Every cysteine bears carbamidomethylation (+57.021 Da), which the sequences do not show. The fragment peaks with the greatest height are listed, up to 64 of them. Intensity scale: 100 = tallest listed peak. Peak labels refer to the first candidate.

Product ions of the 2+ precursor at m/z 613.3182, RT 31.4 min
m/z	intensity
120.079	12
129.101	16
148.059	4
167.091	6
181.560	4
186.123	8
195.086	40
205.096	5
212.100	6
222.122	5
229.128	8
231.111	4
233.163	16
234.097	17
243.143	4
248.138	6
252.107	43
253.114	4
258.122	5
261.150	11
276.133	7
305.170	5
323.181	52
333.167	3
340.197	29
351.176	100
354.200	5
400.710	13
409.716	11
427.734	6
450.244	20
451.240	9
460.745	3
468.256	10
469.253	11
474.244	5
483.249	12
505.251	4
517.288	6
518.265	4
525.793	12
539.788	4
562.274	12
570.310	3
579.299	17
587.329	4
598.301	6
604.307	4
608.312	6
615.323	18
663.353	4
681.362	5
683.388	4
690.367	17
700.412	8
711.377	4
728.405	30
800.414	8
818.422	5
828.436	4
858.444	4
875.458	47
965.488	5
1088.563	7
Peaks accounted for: 148.059 y_1 +E | 875.458 y_8 | 1088.563 y_11 +GGV | 195.086 b_2 +HG | 252.107 b_3 +G | 351.176 b_4 +V | 505.251 b_6 +PG | 562.274 b_7 +G | 690.367 b_8 +K | 818.422 b_9 +Q | 409.716 b_9^2 | 965.488 b_10 +F | 483.249 b_10^2 | 539.788 b_11^2 +I | 518.265 y_4-18 | 858.444 y_8-17 | 234.097 b_3-18 | 333.167 b_4-18 | 800.414 b_9-18 | 400.710 b_9-18^2 | 474.244 b_10-18^2 | 167.091 a_2 | 323.181 a_4 | 604.307 precursor-18^2 | 186.123 internal GK | 212.100 internal PGG | 243.143 internal GGK | 248.138 internal QF-28 | 276.133 internal QF | 340.197 internal PGGK | 468.256 internal PGGKQ | 615.323 internal PGGKQF | 120.079 imm(F)
First choice: HGGVPGGKQFIE, 99%
Chemical formula: C55H84N16O16 | Explained intensity: 68% | Bonds covered: 10 of 11 | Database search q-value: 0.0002 | From protein: Extracellular glycoprotein lacritin (LACRT, Q9GZZ8) | Protein positions: 107-118 | Observed mass: 1224.622 Da

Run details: Derived from Homo sapiens. Conditions of this sample: material: tear fluid; extract: endogenous peptides (10 kDa filtrate). Proteolytic digestion was not part of the sample preparation. The measurements used Orbitrap Eclipse as the mass spectrometer and HCD for fragmentation.